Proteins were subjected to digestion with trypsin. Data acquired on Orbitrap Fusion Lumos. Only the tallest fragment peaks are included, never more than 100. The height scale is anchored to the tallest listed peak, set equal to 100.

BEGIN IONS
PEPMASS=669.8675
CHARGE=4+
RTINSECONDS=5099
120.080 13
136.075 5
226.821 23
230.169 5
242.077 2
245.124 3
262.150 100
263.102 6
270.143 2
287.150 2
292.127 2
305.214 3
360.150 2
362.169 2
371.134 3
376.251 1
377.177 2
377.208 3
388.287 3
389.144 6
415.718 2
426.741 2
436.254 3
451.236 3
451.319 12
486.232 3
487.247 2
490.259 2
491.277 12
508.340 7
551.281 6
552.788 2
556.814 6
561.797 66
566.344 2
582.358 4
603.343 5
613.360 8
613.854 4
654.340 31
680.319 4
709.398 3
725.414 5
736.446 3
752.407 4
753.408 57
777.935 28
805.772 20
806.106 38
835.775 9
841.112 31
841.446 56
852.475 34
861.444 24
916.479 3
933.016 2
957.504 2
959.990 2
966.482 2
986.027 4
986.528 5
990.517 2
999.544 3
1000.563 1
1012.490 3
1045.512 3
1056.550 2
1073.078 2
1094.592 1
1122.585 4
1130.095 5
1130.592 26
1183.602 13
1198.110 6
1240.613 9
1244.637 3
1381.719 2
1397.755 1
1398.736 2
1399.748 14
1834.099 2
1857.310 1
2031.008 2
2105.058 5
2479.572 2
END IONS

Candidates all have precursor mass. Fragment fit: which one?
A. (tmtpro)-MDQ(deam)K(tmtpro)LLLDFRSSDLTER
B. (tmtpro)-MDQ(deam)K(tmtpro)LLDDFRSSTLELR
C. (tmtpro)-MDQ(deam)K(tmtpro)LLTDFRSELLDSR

C ((tmtpro)-MDQ(deam)K(tmtpro)LLTDFRSELLDSR).

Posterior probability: 99%
Fragment matches: 262.150 (y2 +SR); 377.177 (y3 +D); 490.259 (y4 +L); 603.343 (y5 +L); 1122.585 (y9); 561.797 (y9²⁺); 709.398 (y15³⁺); 436.254 (b1 +(tmtpro)-M); 551.281 (b2 +D); 680.319 (b3 +Q(deam)); 556.814 (b4²⁺ +K(tmtpro)); 613.360 (b5²⁺ +L); 777.935 (b8²⁺ +LTD); 805.772 (b15³⁺); 245.124 (y2-NH3); 360.150 (y3-NH3); 957.504 (y8-H2O); 552.788 (y9-H2O²⁺); 120.080 (imm F); 305.214 (intact tag); 806.106 (b15³⁺+i)